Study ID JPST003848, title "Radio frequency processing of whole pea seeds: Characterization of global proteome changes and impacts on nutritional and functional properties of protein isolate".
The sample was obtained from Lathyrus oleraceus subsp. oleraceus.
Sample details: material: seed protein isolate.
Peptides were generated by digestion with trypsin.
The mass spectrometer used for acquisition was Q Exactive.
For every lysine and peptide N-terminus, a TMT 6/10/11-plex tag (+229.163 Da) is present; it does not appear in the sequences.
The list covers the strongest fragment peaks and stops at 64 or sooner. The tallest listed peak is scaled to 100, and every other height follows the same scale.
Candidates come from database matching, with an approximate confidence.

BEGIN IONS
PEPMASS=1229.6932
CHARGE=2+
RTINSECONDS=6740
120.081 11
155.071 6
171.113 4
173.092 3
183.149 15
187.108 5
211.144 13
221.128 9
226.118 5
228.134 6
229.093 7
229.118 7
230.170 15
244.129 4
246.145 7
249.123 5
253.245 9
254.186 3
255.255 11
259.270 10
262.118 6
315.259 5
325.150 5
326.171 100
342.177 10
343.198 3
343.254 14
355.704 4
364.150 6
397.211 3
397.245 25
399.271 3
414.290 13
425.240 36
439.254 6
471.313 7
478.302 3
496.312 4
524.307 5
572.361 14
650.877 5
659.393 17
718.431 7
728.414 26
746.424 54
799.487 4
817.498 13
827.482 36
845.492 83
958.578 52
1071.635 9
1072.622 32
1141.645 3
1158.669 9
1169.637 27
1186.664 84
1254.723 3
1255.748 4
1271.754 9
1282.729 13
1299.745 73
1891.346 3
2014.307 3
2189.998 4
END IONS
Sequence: LAGTSSVINNLPLDVVAATFNL
Confidence in the match: 0.99
Alternatives: nothing close
Modified residues: only the fixed ones; Chemical formula: C108[13C]4H185N26[15N]O34; Theoretical neutral mass: 2457.3682 Da; Cleavages seen: 12 of 21; Order taken from the database: P12-F20, N21-L22
Assigned peaks:
120.081 imm(F)
171.113 internal-VA
173.092 internal-AT
183.149 internal-LP-CO
187.108 internal-SV
211.144 internal-LP
221.128 internal-TF-CO
226.118 internal-AAT-H2O
228.134 y2-H2O
229.093 internal-NN
229.118 y2-NH3
230.170 cleaved tag
244.129 internal-AAT
246.145 y2
249.123 internal-TF
262.118 internal-FN
315.259 a1
326.171 internal-PLD
342.177 internal-INN
343.198 internal-VAAT
343.254 b1
414.290 b2
425.240 internal-PLDV
439.254 internal-LPLD
471.313 b3
524.307 internal-PLDVV
572.361 b4
659.393 b5
718.431 a6
728.414 b6-H2O
746.424 b6
817.498 a7
827.482 b7-H2O
845.492 b7
958.578 b8
1072.622 b9
1158.669 a10
1169.637 b10-NH3
1186.664 b10
1271.754 a11
1282.729 b11-NH3
1299.745 b11